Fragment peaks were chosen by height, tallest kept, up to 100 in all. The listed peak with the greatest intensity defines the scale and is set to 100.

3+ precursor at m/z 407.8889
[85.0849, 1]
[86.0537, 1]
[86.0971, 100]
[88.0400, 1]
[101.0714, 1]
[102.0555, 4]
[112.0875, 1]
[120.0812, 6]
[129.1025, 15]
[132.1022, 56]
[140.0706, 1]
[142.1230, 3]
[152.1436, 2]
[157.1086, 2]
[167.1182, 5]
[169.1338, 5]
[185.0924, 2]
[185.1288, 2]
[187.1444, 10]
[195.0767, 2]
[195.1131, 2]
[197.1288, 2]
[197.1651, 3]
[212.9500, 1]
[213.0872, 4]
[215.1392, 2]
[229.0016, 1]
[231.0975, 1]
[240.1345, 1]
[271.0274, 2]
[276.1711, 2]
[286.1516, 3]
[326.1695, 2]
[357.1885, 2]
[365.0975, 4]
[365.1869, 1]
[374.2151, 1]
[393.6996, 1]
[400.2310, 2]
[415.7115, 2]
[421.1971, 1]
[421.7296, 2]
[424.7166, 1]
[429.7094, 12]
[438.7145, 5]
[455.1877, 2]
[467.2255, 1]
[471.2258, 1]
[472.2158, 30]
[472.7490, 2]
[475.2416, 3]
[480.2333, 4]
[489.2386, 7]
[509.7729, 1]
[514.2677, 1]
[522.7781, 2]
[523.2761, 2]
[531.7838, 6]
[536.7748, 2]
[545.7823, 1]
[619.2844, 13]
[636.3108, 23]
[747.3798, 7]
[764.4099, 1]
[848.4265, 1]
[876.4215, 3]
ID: READFKETLL
ID confidence: 99%
Not ruled out: n/a
Mods: none
Chemical formula: C54H88N14O18
Calculated monoisotopic mass: 1220.6401 Da
Mass error: +3.9 ppm
Explained intensity: 71%
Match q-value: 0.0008
Protein match: Kinesin-like protein KIF20B (KIF20B, Q96Q89)
Position in protein: 616-625
Protein's organism: Homo sapiens
Assignments: 86.0971 (imm. L/I), 88.0400 (imm. D), 102.0555 (imm. E), 112.0875 (imm. R-NH3), 120.0812 (imm. F), 132.1022 (y1), 187.1444 (internal TL-CO), 197.1288 (internal TL-H2O), 213.0872 (internal ET-H2O), 215.1392 (internal TL), 231.0975 (internal ET), 276.1711 (internal FK), 286.1516 (b2), 357.1885 (b3), 365.1869 (b6-H2O++), 429.7094 (b7-H2O++), 438.7145 (b7++), 455.1877 (b4-NH3), 472.2158 (b4), 480.2333 (b8-H2O++), 489.2386 (b8++), 536.7748 (b9-H2O++), 545.7823 (b9++), 619.2844 (b5), 747.3798 (b6), 848.4265 (a7), 876.4215 (b7)

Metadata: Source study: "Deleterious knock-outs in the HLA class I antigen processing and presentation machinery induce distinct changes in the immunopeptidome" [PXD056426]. Sampled organism(s): Homo sapiens. Measurement was carried out with no protease digestion. These are HCD spectra acquired on Q Exactive HF.